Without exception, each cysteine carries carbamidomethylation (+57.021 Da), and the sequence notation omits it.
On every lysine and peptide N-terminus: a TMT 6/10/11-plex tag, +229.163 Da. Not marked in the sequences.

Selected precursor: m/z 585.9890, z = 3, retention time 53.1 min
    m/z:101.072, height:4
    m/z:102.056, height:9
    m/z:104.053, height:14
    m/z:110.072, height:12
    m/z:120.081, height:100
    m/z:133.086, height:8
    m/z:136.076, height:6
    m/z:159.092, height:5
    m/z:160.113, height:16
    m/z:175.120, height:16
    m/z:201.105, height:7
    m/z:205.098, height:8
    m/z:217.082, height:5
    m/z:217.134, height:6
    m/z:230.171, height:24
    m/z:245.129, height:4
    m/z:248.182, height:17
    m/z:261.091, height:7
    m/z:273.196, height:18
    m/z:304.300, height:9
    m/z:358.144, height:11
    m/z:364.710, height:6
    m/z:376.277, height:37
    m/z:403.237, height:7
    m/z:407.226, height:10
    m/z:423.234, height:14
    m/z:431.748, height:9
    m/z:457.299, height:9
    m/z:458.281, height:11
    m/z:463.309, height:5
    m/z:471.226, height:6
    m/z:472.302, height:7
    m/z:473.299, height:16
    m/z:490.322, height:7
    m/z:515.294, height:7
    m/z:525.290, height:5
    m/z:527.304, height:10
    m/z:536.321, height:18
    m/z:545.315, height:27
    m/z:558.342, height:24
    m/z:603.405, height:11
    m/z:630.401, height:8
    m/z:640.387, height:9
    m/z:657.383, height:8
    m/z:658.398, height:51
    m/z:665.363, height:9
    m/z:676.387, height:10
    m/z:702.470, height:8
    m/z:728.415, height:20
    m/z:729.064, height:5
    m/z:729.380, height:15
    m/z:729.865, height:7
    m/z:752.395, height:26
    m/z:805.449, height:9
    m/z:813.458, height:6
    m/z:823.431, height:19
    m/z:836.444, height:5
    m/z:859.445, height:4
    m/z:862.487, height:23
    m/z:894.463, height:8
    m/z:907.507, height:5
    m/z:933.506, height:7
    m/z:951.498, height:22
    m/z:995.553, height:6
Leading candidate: EVSIFGAASELFTR
Estimated confidence: 0.99
Calculated monoisotopic mass: 1754.9406 Da
Precursor mass error: +2.6 ppm
Share of listed intensity explained: 49%
Bonds covered: 11 of 13
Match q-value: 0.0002
Source protein: Hydroxymethylglutaryl-CoA lyase, mitochondrial (Hmgcl, P97519)
Protein positions: 123-136
Protein's organism: Rattus norvegicus
Precursor neutral mass: 1754.945 Da
Order not fixed by the main ion series: E1-V2, F12-T13
Identified fragments: 102.06 (Imm-E), 120.08 (Imm-F), 175.12 (y1), 205.10 (int(FG)), 217.08 (int(SE)), 230.17 (tag ion), 423.23 (y3), 458.28 (b2), 527.30 (b3-H2O), 536.32 (y4), 545.32 (b3), 630.40 (a4), 640.39 (b4-H2O), 658.40 (b4), 665.36 (y5), 752.40 (y6), 823.43 (y7), 862.49 (b6), 894.46 (y8), 951.50 (y9)

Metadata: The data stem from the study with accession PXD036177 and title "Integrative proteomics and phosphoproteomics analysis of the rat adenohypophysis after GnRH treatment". This sample is of Rattus norvegicus origin. Conditions of this sample: material: adenohypophysis; multiplexed conditions: negative control and GnRH (gonadorelin) treated. The peptides come from proteins digested with trypsin. Instrument used: Q Exactive HF. Fragmentation used: HCD.